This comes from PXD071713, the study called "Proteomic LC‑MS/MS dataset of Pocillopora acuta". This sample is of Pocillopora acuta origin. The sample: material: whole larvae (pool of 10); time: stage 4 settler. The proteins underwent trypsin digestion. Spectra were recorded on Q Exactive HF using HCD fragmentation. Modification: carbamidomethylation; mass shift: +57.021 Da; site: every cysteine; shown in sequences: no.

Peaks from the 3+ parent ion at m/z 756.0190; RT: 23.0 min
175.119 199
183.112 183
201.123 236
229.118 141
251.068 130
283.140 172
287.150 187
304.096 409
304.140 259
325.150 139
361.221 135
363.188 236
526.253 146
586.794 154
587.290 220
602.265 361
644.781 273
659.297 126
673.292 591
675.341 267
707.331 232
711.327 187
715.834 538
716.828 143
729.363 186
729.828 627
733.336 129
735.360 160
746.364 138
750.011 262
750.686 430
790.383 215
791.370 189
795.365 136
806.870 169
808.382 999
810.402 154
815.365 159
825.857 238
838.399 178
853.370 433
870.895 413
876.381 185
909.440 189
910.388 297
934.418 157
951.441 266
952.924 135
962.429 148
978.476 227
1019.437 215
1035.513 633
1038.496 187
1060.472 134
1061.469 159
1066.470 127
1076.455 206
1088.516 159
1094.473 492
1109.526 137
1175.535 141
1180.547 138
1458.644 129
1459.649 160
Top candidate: FRYPCEGPSHGGLPGQYSEK
Est. probability: 0.99
Close rivals: none
Cleavages seen: 12 of 19
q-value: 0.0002
Matched peaks: 283.140 -> int. PGQ, 287.150 -> b2-NH3, 363.188 -> y3, 526.253 -> y4, 586.794 -> y11(2+), 644.781 -> b11(2+), 673.292 -> b12(2+), 707.331 -> y14(2+), 711.327 -> y6, 729.828 -> b13(2+), 750.011 -> parent-H2O(3+), 790.383 -> y7-H2O, 791.370 -> y7-NH3, 806.870 -> b15(2+), 808.382 -> y7, 853.370 -> b6, 870.895 -> b16(2+), 910.388 -> b7, 978.476 -> y9, 1035.513 -> y10, 1060.472 -> b19(2+), 1076.455 -> b9-H2O, 1094.473 -> b9, 1458.644 -> b13, 1459.649 -> b13+i